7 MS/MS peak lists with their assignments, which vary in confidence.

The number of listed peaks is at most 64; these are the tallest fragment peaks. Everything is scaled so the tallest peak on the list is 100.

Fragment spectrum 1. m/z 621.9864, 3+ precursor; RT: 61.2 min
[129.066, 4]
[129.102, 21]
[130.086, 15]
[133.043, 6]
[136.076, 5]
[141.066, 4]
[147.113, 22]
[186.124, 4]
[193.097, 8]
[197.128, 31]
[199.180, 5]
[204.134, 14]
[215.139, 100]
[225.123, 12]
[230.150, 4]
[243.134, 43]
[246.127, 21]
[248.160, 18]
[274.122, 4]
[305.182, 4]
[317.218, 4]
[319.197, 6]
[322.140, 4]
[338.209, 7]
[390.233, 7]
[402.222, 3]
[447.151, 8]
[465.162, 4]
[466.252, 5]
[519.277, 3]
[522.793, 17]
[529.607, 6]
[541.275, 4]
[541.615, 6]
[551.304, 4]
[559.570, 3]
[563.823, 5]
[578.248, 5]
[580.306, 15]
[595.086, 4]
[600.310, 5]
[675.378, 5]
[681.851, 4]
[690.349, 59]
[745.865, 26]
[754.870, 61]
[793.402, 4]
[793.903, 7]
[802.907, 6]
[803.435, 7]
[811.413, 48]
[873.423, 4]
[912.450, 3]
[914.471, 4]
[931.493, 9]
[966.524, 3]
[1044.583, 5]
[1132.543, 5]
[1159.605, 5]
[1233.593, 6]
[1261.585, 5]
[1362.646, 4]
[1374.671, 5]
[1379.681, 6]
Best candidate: unassigned

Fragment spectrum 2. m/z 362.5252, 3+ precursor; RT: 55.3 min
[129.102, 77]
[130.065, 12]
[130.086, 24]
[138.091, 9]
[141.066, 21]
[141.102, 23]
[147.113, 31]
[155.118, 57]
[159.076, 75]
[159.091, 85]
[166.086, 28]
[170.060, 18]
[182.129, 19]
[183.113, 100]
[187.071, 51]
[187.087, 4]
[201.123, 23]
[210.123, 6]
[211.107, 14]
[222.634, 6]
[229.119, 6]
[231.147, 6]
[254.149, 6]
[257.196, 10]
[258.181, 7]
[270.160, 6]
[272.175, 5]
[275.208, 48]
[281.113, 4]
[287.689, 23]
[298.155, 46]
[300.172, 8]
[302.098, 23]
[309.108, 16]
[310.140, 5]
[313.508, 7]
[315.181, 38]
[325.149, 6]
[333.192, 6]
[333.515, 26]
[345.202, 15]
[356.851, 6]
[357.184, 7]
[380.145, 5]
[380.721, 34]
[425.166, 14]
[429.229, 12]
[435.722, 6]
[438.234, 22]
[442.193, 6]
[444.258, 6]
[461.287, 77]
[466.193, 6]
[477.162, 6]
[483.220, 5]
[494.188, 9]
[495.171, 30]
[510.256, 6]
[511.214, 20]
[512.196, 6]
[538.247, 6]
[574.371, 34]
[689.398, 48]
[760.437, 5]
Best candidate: N(-nh3)LDADIWKK - 75%
Ion assignments: y_1 at 147.113, y_2 at 275.208, y_3 at 461.287, y_3^2 at 231.147, y_4 at 574.371, y_4^2 at 287.689, y_5 at 689.398, y_5^2 at 345.202, y_6 at 760.437, y_6^2 at 380.721, y_6^3 at 254.149, y_7^2 at 438.234, b_2 at 211.107, b_5 at 512.196, y_1-18 at 129.102, y_1-17 at 130.086, y_2-18 at 257.196, y_2-17 at 258.181, y_3-17 at 444.258, y_3-17^2 at 222.634, y_7-18^2 at 429.229, b_3-17 at 309.108, b_4-17 at 380.145, b_5-18 at 494.188, b_5-17 at 495.171, a_2 at 183.113, precursor-17^3 at 356.851, internal-DA-28 at 159.076, internal-DA at 187.071, internal-LD-28 at 201.123, internal-LD at 229.119, internal-IW-28 at 272.175, internal-IW at 300.172, internal-DAD at 302.098, internal-WK at 315.181, immonium W at 159.091, precursor-17^3+i at 357.184

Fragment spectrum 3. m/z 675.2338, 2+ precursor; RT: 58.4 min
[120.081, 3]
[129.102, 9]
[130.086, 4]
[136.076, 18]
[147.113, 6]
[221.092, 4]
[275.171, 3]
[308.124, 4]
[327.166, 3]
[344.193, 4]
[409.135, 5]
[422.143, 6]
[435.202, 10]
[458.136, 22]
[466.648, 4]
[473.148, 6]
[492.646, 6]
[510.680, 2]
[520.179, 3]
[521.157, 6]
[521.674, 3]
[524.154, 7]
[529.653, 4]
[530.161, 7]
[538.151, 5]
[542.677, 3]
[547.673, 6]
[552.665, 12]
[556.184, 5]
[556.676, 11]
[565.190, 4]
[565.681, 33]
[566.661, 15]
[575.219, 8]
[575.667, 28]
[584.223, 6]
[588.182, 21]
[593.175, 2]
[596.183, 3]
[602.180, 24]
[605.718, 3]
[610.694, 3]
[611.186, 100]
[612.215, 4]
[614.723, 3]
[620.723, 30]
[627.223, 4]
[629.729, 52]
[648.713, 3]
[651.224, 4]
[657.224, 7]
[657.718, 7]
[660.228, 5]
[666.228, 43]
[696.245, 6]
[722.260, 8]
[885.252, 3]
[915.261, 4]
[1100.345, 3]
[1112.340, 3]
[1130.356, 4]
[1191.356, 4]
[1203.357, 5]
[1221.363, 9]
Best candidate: YGSFFC(cam)DC(cam)GAK plus a calcium ion in place of two protons (+37.947 Da), site not determined - 75%
Ion assignments: y_1 at 147.113, y_3 at 275.171, y_4 at 435.202, y_8^2 at 521.674, y_9^2 at 565.190, b_2 at 221.092, b_3 at 308.124, b_7 at 915.261, b_10 at 1203.357, y_1-18 at 129.102, y_1-17 at 130.086, y_9-17 at 1112.340, y_9-18^2 at 556.184, y_9-17^2 at 556.676, precursor-18^2 at 666.228, immonium F at 120.081, immonium Y at 136.076

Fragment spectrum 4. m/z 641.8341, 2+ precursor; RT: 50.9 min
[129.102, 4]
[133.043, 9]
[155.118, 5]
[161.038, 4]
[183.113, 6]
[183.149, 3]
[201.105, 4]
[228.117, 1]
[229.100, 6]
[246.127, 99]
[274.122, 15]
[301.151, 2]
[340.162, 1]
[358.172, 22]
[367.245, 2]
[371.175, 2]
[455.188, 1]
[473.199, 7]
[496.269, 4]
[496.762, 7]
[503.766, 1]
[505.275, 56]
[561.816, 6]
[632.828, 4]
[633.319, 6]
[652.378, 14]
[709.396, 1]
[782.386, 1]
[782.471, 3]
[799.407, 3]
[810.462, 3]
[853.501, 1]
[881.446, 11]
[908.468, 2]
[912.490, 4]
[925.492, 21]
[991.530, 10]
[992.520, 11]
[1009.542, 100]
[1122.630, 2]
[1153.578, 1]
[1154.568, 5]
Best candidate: C(cam)LPIRGIDGN(-nh3)GK - 70%
Ion assignments: y_3 at 301.151, y_4 at 358.172, y_5 at 473.199, y_8 at 799.407, y_9 at 912.490, y_10 at 1009.542, y_10^2 at 505.275, y_11 at 1122.630, y_11^2 at 561.816, b_2 at 274.122, b_3 at 371.175, b_7 at 810.462, b_8 at 925.492, y_1-18 at 129.102, y_4-18 at 340.162, y_5-18 at 455.188, y_8-17 at 782.386, y_10-18 at 991.530, y_10-17 at 992.520, y_10-18^2 at 496.269, y_10-17^2 at 496.762, b_8-17 at 908.468, a_1 at 133.043, a_2 at 246.127, a_7 at 782.471, precursor-18^2 at 632.828, precursor-17^2 at 633.319, internal-PIR at 367.245, internal-PIRGID at 652.378

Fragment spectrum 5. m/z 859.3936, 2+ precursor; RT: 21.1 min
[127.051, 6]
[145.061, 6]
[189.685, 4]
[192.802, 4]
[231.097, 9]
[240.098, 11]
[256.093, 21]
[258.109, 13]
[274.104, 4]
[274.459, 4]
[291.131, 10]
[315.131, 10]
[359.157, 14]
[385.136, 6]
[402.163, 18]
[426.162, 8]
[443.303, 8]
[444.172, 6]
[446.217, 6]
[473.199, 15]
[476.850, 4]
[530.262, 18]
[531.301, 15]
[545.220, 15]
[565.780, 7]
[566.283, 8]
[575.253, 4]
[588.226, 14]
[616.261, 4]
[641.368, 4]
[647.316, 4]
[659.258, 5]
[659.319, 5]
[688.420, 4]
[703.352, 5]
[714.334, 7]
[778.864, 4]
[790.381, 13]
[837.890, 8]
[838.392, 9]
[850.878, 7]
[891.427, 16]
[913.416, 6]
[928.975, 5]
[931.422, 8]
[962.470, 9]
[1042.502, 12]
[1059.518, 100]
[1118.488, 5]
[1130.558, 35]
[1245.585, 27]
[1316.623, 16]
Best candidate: (carb)-TEQADAPATSGDNNRK - 90%
Modifications: carbamylation on the N-terminus | Calculated mass: 1716.7663 Da
Ion assignments: y_4 at 531.301, y_6 at 703.352, y_7 at 790.381, y_8 at 891.427, y_8^2 at 446.217, y_9 at 962.470, y_10 at 1059.518, y_10^2 at 530.262, y_11 at 1130.558, y_11^2 at 565.780, y_12 at 1245.585, y_13 at 1316.623, b_1 at 145.061, b_2 at 274.104, b_3 at 402.163, b_4 at 473.199, b_5 at 588.226, b_6 at 659.258, y_10-17 at 1042.502, y_14-17^2 at 714.334, b_2-18 at 256.093, b_3-17 at 385.136, precursor-17^2 at 850.878, internal-EQ-18 at 240.098, internal-EQ at 258.109, internal-QAD at 315.131, internal-EQAD at 444.172, y_11^2+i at 566.283

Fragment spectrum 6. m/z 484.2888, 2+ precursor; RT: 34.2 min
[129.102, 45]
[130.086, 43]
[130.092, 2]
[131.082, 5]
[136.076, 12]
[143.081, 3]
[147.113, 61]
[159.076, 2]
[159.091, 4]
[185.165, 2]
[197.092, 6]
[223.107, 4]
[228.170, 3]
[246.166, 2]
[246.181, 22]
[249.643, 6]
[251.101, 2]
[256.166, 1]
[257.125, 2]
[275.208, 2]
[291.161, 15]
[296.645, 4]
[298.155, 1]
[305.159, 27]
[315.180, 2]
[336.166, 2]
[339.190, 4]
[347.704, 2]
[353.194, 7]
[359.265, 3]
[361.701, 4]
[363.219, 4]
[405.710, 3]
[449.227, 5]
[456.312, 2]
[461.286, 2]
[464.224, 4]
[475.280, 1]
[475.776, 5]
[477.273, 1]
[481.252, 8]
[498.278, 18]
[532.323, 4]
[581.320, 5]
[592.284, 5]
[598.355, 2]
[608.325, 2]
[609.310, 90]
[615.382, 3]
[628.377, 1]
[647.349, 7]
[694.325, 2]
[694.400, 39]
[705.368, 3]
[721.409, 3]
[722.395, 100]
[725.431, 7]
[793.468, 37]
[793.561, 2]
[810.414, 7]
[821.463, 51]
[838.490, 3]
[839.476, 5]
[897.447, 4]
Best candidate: VN(-nh3)RQQLVK - 70%
Ion assignments: y_1 at 147.113, y_2 at 246.181, y_3 at 359.265, y_5 at 615.382, b_2 at 197.092, b_3 at 353.194, b_4 at 481.252, b_5 at 609.310, b_5^2 at 305.159, b_6 at 722.395, b_6^2 at 361.701, b_7 at 821.463, y_1-18 at 129.102, y_1-17 at 130.086, y_2-18 at 228.170, y_5-17 at 598.355, b_3-17 at 336.166, b_4-17 at 464.224, b_5-17 at 592.284, b_5-17^2 at 296.645, b_6-17 at 705.368, a_6 at 694.400, a_7 at 793.468, precursor-18^2 at 475.280, precursor-17^2 at 475.776, internal-QQ at 257.125

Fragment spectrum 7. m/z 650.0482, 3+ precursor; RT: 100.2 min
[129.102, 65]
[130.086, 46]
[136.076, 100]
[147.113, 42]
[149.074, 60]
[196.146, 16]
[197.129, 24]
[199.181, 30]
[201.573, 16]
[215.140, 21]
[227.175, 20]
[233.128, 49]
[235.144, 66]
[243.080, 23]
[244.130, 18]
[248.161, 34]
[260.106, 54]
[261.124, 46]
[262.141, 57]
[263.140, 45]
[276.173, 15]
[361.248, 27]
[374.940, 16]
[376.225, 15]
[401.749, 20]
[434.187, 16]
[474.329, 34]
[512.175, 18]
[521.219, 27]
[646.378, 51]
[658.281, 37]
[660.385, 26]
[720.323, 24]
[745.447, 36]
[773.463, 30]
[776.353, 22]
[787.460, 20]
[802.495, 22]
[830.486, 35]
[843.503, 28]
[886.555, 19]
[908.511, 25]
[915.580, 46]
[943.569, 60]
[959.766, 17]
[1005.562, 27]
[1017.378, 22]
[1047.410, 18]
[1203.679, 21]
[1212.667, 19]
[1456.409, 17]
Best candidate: VYLAARGVLPYVGN(deam)LITK - 95%
Modifications: deamidation on N14 | Calculated mass: 1947.1193 Da
Ion assignments: y_1 at 147.113, y_2 at 248.161, y_3 at 361.248, y_4 at 474.329, y_6 at 646.378, y_7 at 745.447, y_8 at 908.511, y_9 at 1005.562, y_16^2 at 843.503, b_2 at 263.140, b_3 at 376.225, b_8 at 830.486, b_9 at 943.569, b_11 at 1203.679, y_1-18 at 129.102, y_1-17 at 130.086, a_2 at 235.144, a_8 at 802.495, a_9 at 915.580, internal-IT-18 at 197.129, internal-LI-28 at 199.181, internal-IT at 215.140, internal-LI at 227.175, internal-PY-28 at 233.128, internal-PY at 261.124, immonium Y at 136.076

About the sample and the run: The protease here was trypsin. Acquisition: HCD on Orbitrap Exploris 480.